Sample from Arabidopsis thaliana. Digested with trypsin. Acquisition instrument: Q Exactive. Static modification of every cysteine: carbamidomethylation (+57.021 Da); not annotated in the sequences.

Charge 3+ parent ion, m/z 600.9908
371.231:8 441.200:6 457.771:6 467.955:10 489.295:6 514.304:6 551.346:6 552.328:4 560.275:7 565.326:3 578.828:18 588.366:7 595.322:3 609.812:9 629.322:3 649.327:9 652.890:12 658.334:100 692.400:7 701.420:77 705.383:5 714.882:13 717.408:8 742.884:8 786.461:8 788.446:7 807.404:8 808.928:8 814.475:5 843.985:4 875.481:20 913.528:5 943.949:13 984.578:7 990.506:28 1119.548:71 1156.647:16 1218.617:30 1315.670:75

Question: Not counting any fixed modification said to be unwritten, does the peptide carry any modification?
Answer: Nope.

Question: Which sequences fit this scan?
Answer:
- ALSTLPVEDSAEVWKR	very strong, 99%

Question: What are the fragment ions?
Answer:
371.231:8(none) 441.200:6(int. PVED) 457.771:6(none) 467.955:10(none) 489.295:6(y3) 514.304:6(none) 551.346:6(none) 552.328:4(none) 560.275:7(y9(2+)) 565.326:3(none) 578.828:18(none) 588.366:7(y4) 595.322:3(none) 609.812:9(y10(2+)) 629.322:3(none) 649.327:9(none) 652.890:12(none) 658.334:100(y11(2+)) 692.400:7(none) 701.420:77(none) 705.383:5(none) 714.882:13(y12(2+)) 717.408:8(y5) 742.884:8(none) 786.461:8(none) 788.446:7(y6) 807.404:8(none) 808.928:8(y14(2+)) 814.475:5(none) 843.985:4(none) 875.481:20(y7) 913.528:5(none) 943.949:13(none) 984.578:7(none) 990.506:28(y8) 1119.548:71(y9) 1156.647:16(none) 1218.617:30(y10) 1315.670:75(y11)

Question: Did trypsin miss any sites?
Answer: Cleavage was missed after K15, for a total of 1.

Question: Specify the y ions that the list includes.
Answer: y3, y4, y5, y6, y7, y8, y9, y10, y11, y12 and y14.

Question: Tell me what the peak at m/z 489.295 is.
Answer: The peak at m/z 489.295 comes from y3, that is, the last 3 residues (WKR), charge 1+.